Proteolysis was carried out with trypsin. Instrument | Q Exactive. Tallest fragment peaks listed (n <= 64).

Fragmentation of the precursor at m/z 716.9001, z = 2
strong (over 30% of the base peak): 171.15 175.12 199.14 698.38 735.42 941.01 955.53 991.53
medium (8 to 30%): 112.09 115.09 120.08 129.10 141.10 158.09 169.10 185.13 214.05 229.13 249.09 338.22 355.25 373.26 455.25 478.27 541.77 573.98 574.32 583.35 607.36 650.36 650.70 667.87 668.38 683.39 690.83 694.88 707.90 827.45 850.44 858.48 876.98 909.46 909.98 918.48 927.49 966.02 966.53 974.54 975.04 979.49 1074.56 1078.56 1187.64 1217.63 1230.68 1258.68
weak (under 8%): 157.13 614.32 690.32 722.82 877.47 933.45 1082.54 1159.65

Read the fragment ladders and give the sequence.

Precursor m/z 716.9001 at 2+ works out to 1431.786 Da neutral mass.

y ladder, starting at 19.018 for water plus a proton, read from the C-terminus:
y1 175.12: +156.10 = R
y(n) 735.42: +560.30 = residues not identified by this step
y(n) 850.44: +115.02 = D
y(n) 979.49: +129.05 = E
y(n) 1078.56: +99.07 = V
Step from the last y ion to MH+: 354.23 = residues not identified by this step

b ions: N-terminus first, starting mass one proton (1.007):
b2 199.14: +198.13 = perhaps V + V
b3 355.25: +156.11 = R
b5 583.35: +228.10 = a gap consistent with D + L/I, or E + V, or M + P, or N + N
b6 698.38: +115.03 = D
b8 927.49: +229.11 = a gap consistent with Q + T
b9 1074.56: +147.07 = F
b10 1187.64: +113.08 = L/I
b11 1258.68: +71.04 = A
From the final b ion to the full peptide (MH+, water subtracted): 156.10 = R

That gives [198.13]RVED[229.11]FLAR; these steps do not settle the rest. Leu and Ile weigh the same, so both are written L.

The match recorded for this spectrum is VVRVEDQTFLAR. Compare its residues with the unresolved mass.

198.13 Da is VV, whose residues add up to 198.137.
229.11 Da is QT, whose residues add up to 229.106.
Whole peptide: calculated 1431.783 Da, measured 1431.786.

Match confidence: secure
Peak assignments: 112.09 [imm. R-NH3], 120.08 [imm. F], 157.13 [int LA-CO], 158.09 [y1-NH3], 171.15 [a2], 175.12 [y1], 185.13 [int LA], 199.14 [b2], 229.13 [y2-NH3], 338.22 [b3-NH3], 355.25 [b3], 455.25 [b8-H2O++], 583.35 [b5], 698.38 [b6], 707.90 [parent-H2O++], 735.42 [y6], 850.44 [y7], 927.49 [b8], 979.49 [y8], 1074.56 [b9], 1078.56 [y9], 1159.65 [a10], 1187.64 [b10], 1217.63 [y10-NH3], 1230.68 [a11], 1258.68 [b11]